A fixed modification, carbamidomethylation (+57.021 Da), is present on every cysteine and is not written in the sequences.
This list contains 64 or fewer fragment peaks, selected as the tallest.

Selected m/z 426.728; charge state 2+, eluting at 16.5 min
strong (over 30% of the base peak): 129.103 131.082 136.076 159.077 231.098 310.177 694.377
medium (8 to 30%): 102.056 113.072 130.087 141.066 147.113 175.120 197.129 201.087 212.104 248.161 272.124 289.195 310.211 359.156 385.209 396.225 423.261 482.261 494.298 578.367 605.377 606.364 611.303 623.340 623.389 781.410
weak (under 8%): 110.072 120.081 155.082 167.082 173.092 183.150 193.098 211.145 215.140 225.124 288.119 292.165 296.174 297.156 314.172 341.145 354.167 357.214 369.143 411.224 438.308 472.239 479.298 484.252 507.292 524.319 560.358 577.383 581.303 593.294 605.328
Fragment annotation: 102.056 (imm E) | 129.103 (y1-H2O) | 130.087 (y1-NH3) | 131.082 (a2) | 136.076 (imm Y) | 141.066 (b2-H2O) | 147.113 (y1) | 159.077 (b2) | 173.092 (internal AE-CO) | 201.087 (internal AE) | 212.104 (b3-H2O) | 272.124 (internal AEA) | 288.119 (internal SAE) | 292.165 (y2-H2O) | 310.177 (y2) | 314.172 (internal EAL) | 341.145 (b4-H2O) | 359.156 (b4) | 385.209 (internal AEAL) | 423.261 (y3) | 494.298 (y4) | 605.328 (y5-H2O) | 623.340 (y5) | 694.377 (y6) | 781.410 (y7)
Peptide: ASAEALYK [0.99]
Mods: none
Monoisotopic mass: 851.4389 Da
Intensity explained: 57%
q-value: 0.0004
Precursor neutral mass: 851.441 Da
Order not shown by the fragments: none

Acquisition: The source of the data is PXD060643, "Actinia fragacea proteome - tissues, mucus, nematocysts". The sample was prepared from Actinia fragacea. The enzyme used for digestion was trypsin. Data were collected with HCD fragmentation on Q Exactive HF.